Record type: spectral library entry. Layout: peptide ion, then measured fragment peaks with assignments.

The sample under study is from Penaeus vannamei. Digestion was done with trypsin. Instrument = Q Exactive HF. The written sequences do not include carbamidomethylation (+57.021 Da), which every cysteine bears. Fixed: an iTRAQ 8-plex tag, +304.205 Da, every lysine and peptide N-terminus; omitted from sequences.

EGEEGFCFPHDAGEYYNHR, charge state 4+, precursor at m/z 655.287
	102.055,89 = imm E
	110.071,100 = imm H
	130.050,15
	133.043,53 = imm C(cam)
	136.075,97 = imm Y
	139.086,22
	141.093,44
	145.099,21
	147.109,46
	149.116,18
	153.107,48
	156.077,59
	157.097,17
	159.076,19 = GE-CO internal
	159.103,16
	163.111,15
	175.119,59 = y1
	177.102,17
	187.071,38 = GE internal
	201.181,33
	203.183,42
	205.190,21
	207.123,15 = PH-CO internal
	219.192,36
	221.193,44
	223.201,22
	235.119,41 = PH internal
	253.089,20
	271.103,18
	280.111,23 = FC-CO internal
	305.206,45
	308.105,15 = FC internal
	323.216,30
	350.144,17 = PHD internal
	365.125,17 = GFC internal
	404.275,27
	426.221,32 = y3
	434.248,79 = b1
	447.792,27
	451.313,49
	491.270,65 = b2
	492.280,18
	552.861,31
	553.361,35
	589.279,24 = y4
	592.319,21 = a3
	602.395,24
	620.313,84 = b3
	623.851,16
	629.319,18
	631.269,51 = y10++
	679.796,54 = y11++
	749.359,20 = b4
	752.344,26 = y5
	753.338,19 = y12++
	788.360,19 = b5-H2O
	806.375,47 = b5
	833.845,17
	938.405,20 = y7
	1009.454,37 = y8
	1124.474,45 = y9
	1153.536,15
	1261.543,16 = y10
	1358.590,33 = y11
Confidence in the match: 0.99

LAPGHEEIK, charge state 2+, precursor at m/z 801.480
	110.071,28 = imm H
	139.087,13
	141.093,15
	143.100,21
	143.111,9
	145.099,36
	145.110,16
	147.110,12
	149.116,8
	156.077,9
	158.082,8
	160.088,6
	163.097,10
	163.111,16
	175.119,9
	201.182,67
	203.183,17
	205.190,18
	219.192,49
	221.193,16
	223.200,13
	251.545,7
	253.079,35
	268.980,5
	305.208,33
	323.217,10
	338.228,9
	390.299,14 = a1
	418.294,100 = b1
	421.182,8 = PGHE internal
	436.248,12
	451.314,36 = y1
	461.339,8 = a2
	489.333,68 = b2
	533.316,8
	550.224,14 = PGHEE internal
	564.400,10 = y2
	593.334,7
	643.396,9 = b4
	646.416,7
	664.316,6
	693.443,9 = y3
	698.415,6
	700.406,8
	701.432,10
	758.408,9
	759.883,7
	783.415,7
	784.406,8
	809.410,6
	822.488,8 = y4
	825.342,6
	895.435,14
	909.499,6 = b6
	1113.623,33 = y7
	1139.608,7
	1184.662,13 = y8
	1297.725,19
	1383.741,7
Confidence in the match: 0.99

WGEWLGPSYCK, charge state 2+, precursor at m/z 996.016
	102.056,13 = imm E
	110.072,31
	136.076,100 = imm Y
	139.087,31
	141.093,51
	143.099,14
	145.100,23
	147.110,54
	149.117,28
	155.082,45
	157.097,16
	159.091,16 = imm W
	159.104,22
	163.111,13
	169.134,15
	175.119,46
	197.128,16
	201.182,49
	203.184,80
	205.191,39
	219.193,37
	221.194,53
	223.201,31
	226.119,14
	227.103,13
	230.114,18
	245.076,12
	253.079,32
	290.151,12
	305.207,44
	318.145,20
	323.216,24
	404.275,46
	420.234,20
	451.313,58 = y1
	488.238,14
	489.259,14
	491.286,32 = b1
	575.625,15
	611.346,14 = y2
	677.354,36 = b3
	678.359,68
	681.362,53
	701.819,16
	716.883,22
	791.455,17
	793.385,24
	798.414,23
	835.445,13
	862.935,51
	863.435,85 = b4
	922.427,26
	947.992,23
	948.496,35
	958.492,28 = y5
	976.517,30 = b5
	977.545,13
	1015.515,39 = y6
	1033.536,16 = b6
	1085.490,32
	1305.578,14
	1388.576,14
	1402.628,26
	1686.829,18
Confidence in the match: 0.99